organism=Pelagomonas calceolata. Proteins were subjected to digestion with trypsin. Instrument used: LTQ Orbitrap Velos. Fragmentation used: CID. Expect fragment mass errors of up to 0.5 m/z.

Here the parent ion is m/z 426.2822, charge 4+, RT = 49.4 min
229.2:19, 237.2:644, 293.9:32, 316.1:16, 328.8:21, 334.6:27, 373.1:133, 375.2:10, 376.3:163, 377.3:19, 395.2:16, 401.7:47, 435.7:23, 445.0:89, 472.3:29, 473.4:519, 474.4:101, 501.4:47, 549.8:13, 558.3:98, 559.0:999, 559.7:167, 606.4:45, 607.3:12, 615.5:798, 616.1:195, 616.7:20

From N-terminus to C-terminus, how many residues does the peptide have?
Its length is 9 residues.

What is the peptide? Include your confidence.
(tmt)-TK(tmt)LSIDLPK(tmt), near certain, 99%

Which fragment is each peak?
y1: 376.3
y2: 473.4
y2^2: 237.2
y3^2: 293.9
b4^2: 445.0
b5^2: 501.4
b6^2: 559.0
b7^2: 615.5
b4-H2O^2: 435.7
b7-H2O^2: 606.4
y1 13C: 377.3
y2 13C: 474.4